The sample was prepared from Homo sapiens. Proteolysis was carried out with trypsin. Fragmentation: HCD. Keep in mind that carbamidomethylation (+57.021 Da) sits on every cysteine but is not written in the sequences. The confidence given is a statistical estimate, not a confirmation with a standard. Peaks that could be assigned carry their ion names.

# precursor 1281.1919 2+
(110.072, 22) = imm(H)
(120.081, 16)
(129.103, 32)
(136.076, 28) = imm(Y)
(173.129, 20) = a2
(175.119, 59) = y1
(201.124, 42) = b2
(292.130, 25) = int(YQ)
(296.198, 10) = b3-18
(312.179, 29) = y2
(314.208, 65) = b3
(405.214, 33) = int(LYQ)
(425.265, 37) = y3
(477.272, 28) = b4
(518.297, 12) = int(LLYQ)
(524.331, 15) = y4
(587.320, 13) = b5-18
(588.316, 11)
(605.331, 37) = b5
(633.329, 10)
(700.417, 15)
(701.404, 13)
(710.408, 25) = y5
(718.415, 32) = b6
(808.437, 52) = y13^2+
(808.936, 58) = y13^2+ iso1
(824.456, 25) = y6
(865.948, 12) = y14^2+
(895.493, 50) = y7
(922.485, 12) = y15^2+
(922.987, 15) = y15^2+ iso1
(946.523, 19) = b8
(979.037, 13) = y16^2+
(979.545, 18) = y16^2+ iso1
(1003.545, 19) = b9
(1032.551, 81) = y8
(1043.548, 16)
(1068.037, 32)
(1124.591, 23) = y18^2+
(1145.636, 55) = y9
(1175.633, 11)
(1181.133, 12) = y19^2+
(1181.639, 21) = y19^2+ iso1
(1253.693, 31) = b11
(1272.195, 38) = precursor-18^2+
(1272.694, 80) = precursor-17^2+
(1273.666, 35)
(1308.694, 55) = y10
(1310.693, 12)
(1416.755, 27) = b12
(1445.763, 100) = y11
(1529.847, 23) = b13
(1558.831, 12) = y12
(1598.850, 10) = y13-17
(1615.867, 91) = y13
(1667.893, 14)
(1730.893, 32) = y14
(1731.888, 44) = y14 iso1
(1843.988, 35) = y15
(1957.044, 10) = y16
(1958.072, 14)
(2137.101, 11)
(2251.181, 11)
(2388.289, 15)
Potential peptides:
1) SLLYQILDGIHYLHANWVLHR (prob. 0.99)
Modifications: none
Chemical formula: C121H181N33O29
Calculated mass: 2560.3703 Da
Explained intensity: 86%
Order not shown by the fragments: S1-L2